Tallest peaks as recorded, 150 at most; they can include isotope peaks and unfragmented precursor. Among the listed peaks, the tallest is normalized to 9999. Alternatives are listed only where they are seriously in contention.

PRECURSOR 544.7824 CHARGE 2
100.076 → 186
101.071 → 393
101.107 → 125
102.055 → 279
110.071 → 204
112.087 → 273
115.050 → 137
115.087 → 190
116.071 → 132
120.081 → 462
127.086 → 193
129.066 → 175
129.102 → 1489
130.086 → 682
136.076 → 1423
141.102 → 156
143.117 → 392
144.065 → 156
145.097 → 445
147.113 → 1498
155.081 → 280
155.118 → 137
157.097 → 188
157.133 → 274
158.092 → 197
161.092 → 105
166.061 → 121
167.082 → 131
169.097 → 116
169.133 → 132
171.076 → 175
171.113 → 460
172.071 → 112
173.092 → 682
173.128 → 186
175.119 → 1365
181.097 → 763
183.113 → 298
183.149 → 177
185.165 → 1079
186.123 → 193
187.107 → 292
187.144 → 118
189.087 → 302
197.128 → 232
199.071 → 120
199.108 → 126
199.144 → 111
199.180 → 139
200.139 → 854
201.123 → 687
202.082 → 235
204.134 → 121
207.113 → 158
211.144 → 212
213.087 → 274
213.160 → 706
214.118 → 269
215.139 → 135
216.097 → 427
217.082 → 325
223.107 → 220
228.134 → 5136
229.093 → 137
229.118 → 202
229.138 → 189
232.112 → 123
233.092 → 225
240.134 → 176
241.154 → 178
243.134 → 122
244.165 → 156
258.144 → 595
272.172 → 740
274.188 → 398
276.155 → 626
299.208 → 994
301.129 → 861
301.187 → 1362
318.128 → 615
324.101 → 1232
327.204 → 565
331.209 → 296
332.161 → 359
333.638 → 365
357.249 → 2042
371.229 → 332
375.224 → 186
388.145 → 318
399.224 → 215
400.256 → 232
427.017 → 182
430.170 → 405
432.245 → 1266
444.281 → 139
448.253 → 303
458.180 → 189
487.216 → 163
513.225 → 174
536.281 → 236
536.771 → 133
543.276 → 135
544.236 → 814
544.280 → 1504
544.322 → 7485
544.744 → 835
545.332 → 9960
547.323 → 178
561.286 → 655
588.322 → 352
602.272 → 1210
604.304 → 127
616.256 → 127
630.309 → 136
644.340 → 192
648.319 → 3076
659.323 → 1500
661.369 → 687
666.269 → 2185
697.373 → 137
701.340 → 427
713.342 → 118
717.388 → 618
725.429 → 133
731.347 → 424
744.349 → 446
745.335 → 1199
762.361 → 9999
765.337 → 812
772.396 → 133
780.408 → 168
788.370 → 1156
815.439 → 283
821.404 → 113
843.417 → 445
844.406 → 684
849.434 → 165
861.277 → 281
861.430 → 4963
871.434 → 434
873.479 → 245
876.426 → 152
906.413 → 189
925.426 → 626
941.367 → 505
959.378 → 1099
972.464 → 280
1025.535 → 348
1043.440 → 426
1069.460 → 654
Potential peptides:
1) GGLVNSEGVEK (confidence 0.99)
Elemental formula: C45H77N13O18; Monoisotopic mass: 1087.5510 Da; Error: -0.6 ppm; Matched intensity: 41%; Backbone bonds with an ion: 9 of 10; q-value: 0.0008; Observed mass: 1087.550 Da
Marked peaks: y7 = 762.361 | b3 = 228.134 | y8 = 861.430 | y6 = 648.319 | y1 = 147.113 | y1-H2O = 129.102 | y4 = 432.245 | y7-NH3 = 745.335 | internal LV-CO = 185.165 | a4 = 299.208 | a3 = 200.139 | internal LV = 213.160 | internal VE-CO = 201.123 | y8-NH3 = 844.406 | y1-NH3 = 130.086 | y5 = 561.286 | y2 = 276.155 | b10-NH3 = 925.426 | y2-H2O = 258.144 | b4 = 327.204 | internal GL = 171.113 | y7-H2O = 744.349 | y8-H2O = 843.417 | internal GL-CO = 143.117 | internal SE = 217.082 | internal NSEG = 388.145 | internal SE-CO = 189.087 | immonium E = 102.055 | internal VN = 214.118 | internal NS = 202.082 | internal VE = 229.118 | internal VN-CO = 186.123 | b3 iso1 = 229.138 | internal GV = 157.097 | y3 = 375.224 | b2 = 115.050 | y6-H2O = 630.309 | immonium K = 101.107 | internal SE-H2O = 199.071

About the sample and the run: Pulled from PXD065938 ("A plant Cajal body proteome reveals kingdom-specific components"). The sample comes from Nicotiana benthamiana. Conditions of this sample: material: leaf nuclear fractions and isolated Cajal bodies; extract: fluorescence-activated sorted nuclei and particles, crosslink reversed; method: label-free, Orbitrap Exploris 480, top20 HCD; pooled peak list. Digested with trypsin. The software merged each recognised isotope cluster into one peak at charge 1.